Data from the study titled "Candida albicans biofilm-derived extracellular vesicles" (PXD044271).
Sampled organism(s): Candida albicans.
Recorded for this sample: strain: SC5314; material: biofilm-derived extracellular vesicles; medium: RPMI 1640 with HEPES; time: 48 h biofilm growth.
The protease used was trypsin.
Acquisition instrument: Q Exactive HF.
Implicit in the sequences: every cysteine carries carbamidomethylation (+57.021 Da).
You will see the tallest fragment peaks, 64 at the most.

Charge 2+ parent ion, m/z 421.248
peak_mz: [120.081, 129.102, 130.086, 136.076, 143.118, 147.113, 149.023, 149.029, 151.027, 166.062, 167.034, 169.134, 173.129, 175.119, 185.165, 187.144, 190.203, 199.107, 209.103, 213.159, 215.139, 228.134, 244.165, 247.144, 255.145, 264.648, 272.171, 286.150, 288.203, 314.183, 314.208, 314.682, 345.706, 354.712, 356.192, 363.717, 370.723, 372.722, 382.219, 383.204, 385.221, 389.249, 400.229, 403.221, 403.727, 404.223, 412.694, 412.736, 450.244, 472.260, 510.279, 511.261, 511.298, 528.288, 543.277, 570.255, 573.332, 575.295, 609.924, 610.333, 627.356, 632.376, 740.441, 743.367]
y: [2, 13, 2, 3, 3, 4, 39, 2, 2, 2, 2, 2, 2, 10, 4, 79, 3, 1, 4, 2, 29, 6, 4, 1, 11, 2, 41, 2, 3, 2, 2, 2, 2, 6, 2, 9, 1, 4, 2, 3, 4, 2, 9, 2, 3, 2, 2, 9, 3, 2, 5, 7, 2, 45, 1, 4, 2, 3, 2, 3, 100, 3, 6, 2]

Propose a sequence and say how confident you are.
TLVQQPR
Match probability: 0.99

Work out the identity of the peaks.
y1+ 175.119; y2+ 272.171; y3+ 400.229; y4+ 528.288; y4++ 264.648; y5+ 627.356; y5++ 314.183; y6+ 740.441; y6++ 370.723; b2+ 215.139; b3+ 314.208; y2-NH3+ 255.145; y3-H2O+ 382.219; y3-NH3+ 383.204; y4-H2O+ 510.279; y4-NH3+ 511.261; y5-NH3+ 610.333; a2+ 187.144; p-NH3++ 412.736; internal LV-CO 185.165; internal LV 213.159; internal VQ 228.134; internal VQQ 356.192

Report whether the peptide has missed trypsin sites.
No missed sites.

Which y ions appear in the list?
y1, y2, y3, y4, y5 and y6.